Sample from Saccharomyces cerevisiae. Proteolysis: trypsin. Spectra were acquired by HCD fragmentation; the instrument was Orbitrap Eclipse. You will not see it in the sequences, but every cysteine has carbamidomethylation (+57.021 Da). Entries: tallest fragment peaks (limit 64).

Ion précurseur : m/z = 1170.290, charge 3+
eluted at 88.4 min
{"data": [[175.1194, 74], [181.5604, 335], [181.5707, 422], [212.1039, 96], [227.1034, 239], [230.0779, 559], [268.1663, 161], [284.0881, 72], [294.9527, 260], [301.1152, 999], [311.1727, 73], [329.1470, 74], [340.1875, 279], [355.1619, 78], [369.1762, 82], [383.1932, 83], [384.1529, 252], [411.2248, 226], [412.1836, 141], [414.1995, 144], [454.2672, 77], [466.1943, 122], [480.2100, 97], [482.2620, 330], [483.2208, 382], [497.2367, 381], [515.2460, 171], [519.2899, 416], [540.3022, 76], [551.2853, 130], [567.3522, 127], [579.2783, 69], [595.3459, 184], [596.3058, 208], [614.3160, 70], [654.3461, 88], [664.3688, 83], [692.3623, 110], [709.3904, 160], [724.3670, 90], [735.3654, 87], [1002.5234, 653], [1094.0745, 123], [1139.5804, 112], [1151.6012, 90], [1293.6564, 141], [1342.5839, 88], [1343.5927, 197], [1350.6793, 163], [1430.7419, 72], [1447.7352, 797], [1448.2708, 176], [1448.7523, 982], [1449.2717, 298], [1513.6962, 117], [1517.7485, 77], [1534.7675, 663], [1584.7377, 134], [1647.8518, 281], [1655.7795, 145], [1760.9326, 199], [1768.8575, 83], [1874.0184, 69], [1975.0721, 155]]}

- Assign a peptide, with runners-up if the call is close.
  1) NDAITVPEIAALNPDTLLISPGPGHPK[+42.0106]TDSGISR (very high)

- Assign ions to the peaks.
  175.12: y1
212.10: internal NP
227.10: internal PE
230.08: b2
268.17: internal PK[+42.0106]
284.09: b3-NH3
301.12: b3
340.19: internal PEI
411.22: internal PEIA
414.20: b4
482.26: internal PEIAA
497.24: b5-H2O
515.25: b5
519.29: y5
540.30: internal PDTLL
595.35: internal PEIAAL
596.31: b6-H2O
614.32: b6
724.37: y14^2+
735.37: y7
1002.52: y9
1094.07: y21^2+
1139.58: y10
1293.66: y12
1350.68: y13
1447.74: y14
1448.27: y28^2+
1517.75: b15-NH3
1534.77: b15
1647.85: y16
1760.93: y17
1874.02: y18
1975.07: b19